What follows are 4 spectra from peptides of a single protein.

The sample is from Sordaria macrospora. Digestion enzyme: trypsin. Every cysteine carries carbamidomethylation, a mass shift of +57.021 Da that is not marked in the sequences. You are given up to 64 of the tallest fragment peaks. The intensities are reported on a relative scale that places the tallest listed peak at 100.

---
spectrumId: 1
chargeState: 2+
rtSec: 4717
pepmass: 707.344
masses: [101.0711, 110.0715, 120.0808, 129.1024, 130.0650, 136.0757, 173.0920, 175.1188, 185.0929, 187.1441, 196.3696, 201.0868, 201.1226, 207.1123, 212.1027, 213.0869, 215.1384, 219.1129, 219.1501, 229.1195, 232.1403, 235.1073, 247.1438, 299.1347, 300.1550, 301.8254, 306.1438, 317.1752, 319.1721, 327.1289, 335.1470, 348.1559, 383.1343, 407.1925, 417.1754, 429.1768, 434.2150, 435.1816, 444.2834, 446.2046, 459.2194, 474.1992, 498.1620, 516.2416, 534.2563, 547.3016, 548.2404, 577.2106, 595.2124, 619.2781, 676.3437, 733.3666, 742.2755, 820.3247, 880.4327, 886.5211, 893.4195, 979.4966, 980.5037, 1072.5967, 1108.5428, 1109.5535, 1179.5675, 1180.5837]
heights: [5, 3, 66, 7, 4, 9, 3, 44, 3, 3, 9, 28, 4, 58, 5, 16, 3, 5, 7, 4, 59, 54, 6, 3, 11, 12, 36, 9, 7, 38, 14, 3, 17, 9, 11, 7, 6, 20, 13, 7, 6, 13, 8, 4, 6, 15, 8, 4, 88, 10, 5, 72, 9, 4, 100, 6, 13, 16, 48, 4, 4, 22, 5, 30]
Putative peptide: SFAEVFGELVCR, very high
Peak labels: 175.1188 -> y(1)+, 335.1470 -> y(2)+, 434.2150 -> y(3)+, 547.3016 -> y(4)+, 676.3437 -> y(5)+, 733.3666 -> y(6)+, 880.4327 -> y(7)+, 979.4966 -> y(8)+, 1108.5428 -> y(9)+, 1179.5675 -> y(10)+, 235.1073 -> b(2)+, 306.1438 -> b(3)+, 435.1816 -> b(4)+, 534.2563 -> b(5)+, 417.1754 -> b(4)-H2O+, 516.2416 -> b(5)-H2O+, 207.1123 -> a(2)+, 407.1925 -> a(4)+, 173.0920 -> AE-CO internal, 201.0868 -> AE internal, 201.1226 -> EV-CO internal, 219.1129 -> FA internal, 219.1501 -> VF-CO internal, 229.1195 -> EV internal, 247.1438 -> VF internal, 300.1550 -> AEV internal, 348.1559 -> FAE internal, 120.0808 -> Imm-F

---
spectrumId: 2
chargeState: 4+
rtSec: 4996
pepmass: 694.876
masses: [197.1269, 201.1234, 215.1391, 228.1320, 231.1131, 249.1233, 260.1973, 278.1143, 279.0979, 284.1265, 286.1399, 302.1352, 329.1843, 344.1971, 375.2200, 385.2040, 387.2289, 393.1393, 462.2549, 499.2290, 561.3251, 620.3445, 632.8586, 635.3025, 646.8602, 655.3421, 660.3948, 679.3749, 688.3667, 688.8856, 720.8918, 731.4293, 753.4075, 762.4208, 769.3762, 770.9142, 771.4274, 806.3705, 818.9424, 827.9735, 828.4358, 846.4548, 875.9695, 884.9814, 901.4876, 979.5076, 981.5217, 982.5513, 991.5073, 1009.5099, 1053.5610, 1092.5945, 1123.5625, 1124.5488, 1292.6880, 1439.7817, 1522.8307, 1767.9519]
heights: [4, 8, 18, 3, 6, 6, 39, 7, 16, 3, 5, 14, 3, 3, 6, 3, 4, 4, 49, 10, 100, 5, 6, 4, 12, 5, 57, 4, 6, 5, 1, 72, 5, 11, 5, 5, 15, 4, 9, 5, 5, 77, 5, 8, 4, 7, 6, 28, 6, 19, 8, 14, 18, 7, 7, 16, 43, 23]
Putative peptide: ITSSDHKPIISIFTLNYDAVVSDLK, very high
Peak labels: 260.1973 -> y(2)+, 375.2200 -> y(3)+, 462.2549 -> y(4)+, 561.3251 -> y(5)+, 660.3948 -> y(6)+, 731.4293 -> y(7)+, 846.4548 -> y(8)+, 1009.5099 -> y(9)+, 1123.5625 -> y(10)+, 215.1391 -> b(2)+, 769.3762 -> b(7)+, 979.5076 -> b(9)+, 1092.5945 -> b(10)+, 646.8602 -> b(12)++, 1439.7817 -> b(13)+, 770.9142 -> b(14)++, 1767.9519 -> b(16)+, 828.4358 -> y(8)-H2O+, 991.5073 -> y(9)-H2O+, 197.1269 -> b(2)-H2O+, 1522.8307 -> b(14)-H2O+, 762.4208 -> b(14)-NH3++, 818.9424 -> b(15)-NH3++, 875.9695 -> b(16)-NH3++, 201.1234 -> IS internal, 228.1320 -> LN internal, 231.1131 -> FT-H2O internal, 249.1233 -> FT internal, 278.1143 -> NY internal, 279.0979 -> YD internal, 286.1399 -> DAV internal, 302.1352 -> VSD internal, 385.2040 -> DAVV internal, 393.1393 -> NYD internal

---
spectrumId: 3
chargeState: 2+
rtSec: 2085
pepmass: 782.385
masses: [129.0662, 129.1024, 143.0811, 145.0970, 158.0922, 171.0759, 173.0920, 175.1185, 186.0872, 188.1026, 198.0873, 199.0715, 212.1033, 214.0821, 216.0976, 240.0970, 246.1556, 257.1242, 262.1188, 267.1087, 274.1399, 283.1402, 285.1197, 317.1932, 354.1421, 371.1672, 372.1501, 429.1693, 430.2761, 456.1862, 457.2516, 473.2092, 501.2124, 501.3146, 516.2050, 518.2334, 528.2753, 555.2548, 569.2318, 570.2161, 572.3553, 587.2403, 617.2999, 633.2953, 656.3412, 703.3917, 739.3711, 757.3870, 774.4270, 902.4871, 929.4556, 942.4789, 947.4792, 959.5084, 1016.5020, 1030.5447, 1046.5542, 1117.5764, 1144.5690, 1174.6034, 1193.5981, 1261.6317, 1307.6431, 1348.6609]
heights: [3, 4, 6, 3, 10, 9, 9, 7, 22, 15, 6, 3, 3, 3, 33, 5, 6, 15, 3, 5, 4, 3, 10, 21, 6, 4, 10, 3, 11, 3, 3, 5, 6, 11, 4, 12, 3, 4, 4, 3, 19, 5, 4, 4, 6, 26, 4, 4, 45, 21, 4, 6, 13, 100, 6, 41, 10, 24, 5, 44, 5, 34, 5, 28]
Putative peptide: NTSSGSAGQAMAAIAAR, very high
Peak labels: 175.1185 -> y(1)+, 246.1556 -> y(2)+, 317.1932 -> y(3)+, 430.2761 -> y(4)+, 501.3146 -> y(5)+, 572.3553 -> y(6)+, 703.3917 -> y(7)+, 774.4270 -> y(8)+, 902.4871 -> y(9)+, 959.5084 -> y(10)+, 1030.5447 -> y(11)+, 1117.5764 -> y(12)+, 1174.6034 -> y(13)+, 1261.6317 -> y(14)+, 1348.6609 -> y(15)+, 216.0976 -> b(2)+, 158.0922 -> y(1)-NH3+, 942.4789 -> y(10)-NH3+, 198.0873 -> b(2)-H2O+, 199.0715 -> b(2)-NH3+, 285.1197 -> b(3)-H2O+, 372.1501 -> b(4)-H2O+, 429.1693 -> b(5)-H2O+, 516.2050 -> b(6)-H2O+, 587.2403 -> b(7)-H2O+, 188.1026 -> a(2)+, 129.0662 -> AG internal, 143.0811 -> AA internal, 186.0872 -> GQ internal, 257.1242 -> AGQ internal

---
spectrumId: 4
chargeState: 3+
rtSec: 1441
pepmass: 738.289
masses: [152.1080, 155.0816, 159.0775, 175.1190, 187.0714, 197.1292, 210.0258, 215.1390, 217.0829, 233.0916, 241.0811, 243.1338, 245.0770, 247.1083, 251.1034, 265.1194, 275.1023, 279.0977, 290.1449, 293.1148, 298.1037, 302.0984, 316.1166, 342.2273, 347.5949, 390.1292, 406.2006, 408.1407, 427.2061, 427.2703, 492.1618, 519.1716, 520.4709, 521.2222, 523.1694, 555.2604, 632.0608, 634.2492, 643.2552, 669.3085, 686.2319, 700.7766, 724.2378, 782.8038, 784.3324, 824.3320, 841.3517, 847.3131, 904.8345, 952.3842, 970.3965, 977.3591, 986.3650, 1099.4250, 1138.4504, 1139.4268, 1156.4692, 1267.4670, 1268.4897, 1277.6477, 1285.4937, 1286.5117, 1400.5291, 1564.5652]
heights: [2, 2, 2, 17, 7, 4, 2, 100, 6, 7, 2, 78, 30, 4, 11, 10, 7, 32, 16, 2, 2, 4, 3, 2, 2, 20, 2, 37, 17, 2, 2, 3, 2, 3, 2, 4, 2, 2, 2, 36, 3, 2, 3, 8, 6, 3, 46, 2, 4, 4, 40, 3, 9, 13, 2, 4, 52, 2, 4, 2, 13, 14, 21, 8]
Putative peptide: LEYDEYDEGEEGDNQHDR, very high
Peak labels: 175.1190 -> y(1)+, 290.1449 -> y(2)+, 427.2061 -> y(3)+, 555.2604 -> y(4)+, 669.3085 -> y(5)+, 784.3324 -> y(6)+, 841.3517 -> y(7)+, 970.3965 -> y(8)+, 1099.4250 -> y(9)+, 1156.4692 -> y(10)+, 1285.4937 -> y(11)+, 643.2552 -> y(11)++, 1400.5291 -> y(12)+, 700.7766 -> y(12)++, 243.1338 -> b(2)+, 406.2006 -> b(3)+, 521.2222 -> b(4)+, 824.3320 -> y(7)-NH3+, 952.3842 -> y(8)-H2O+, 1138.4504 -> y(10)-H2O+, 1139.4268 -> y(10)-NH3+, 1268.4897 -> y(11)-NH3+, 634.2492 -> y(11)-H2O++, 977.3591 -> y(16)-NH3++, 215.1390 -> a(2)+, 159.0775 -> EG-CO internal, 187.0714 -> EG internal, 217.0829 -> DE-CO internal, 245.0770 -> DE internal, 251.1034 -> YD-CO internal, 265.1194 -> EY-CO internal, 275.1023 -> EY-H2O internal, 279.0977 -> YD internal, 293.1148 -> EY internal, 302.0984 -> DEG internal, 390.1292 -> EYD-H2O internal, 408.1407 -> EYD internal, 523.1694 -> DEYD internal

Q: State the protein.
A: Inositol polyphosphate-related phosphatase domain-containing protein (SMACR_02726, A0A8S8ZZU0).

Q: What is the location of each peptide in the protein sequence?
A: LEYDEYDEGEEGDNQHDR (505-522), ITSSDHKPIISIFTLNYDAVVSDLK (540-564), NTSSGSAGQAMAAIAAR (986-1002), SFAEVFGELVCR (1008-1019).

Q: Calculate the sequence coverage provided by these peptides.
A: 7% coverage, from 72 of 1051 residues.